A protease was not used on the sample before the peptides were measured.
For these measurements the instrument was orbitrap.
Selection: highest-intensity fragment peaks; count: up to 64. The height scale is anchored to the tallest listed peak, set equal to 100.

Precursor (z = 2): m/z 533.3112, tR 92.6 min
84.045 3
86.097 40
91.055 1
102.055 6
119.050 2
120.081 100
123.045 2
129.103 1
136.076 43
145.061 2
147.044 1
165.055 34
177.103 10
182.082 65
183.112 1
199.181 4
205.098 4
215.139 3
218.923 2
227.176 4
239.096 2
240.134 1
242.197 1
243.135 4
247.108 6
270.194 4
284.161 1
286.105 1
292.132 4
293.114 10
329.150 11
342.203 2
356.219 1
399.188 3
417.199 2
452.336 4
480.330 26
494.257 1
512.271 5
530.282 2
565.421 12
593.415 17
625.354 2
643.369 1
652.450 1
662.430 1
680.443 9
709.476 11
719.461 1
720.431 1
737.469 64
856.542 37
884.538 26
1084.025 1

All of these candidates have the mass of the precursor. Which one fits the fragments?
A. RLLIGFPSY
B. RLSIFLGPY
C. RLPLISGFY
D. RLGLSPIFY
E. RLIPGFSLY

Answer: C

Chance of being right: 99%
Labelled peaks: immonium L/I 86.10, immonium F 120.08, immonium Y 136.08, int(SG) 145.06, int(GF-28) 177.10, y1 182.08, int(LI-28) 199.18, int(GF) 205.10, int(LI) 227.18, a2 242.20, b2 270.19, int(SGF) 292.13, y2 329.15, a4 452.34, b4 480.33, a5 565.42, b5 593.42, a6 652.45, b6-18 662.43, b6 680.44, a7 709.48, b7-18 719.46, b7 737.47, a8 856.54, b8 884.54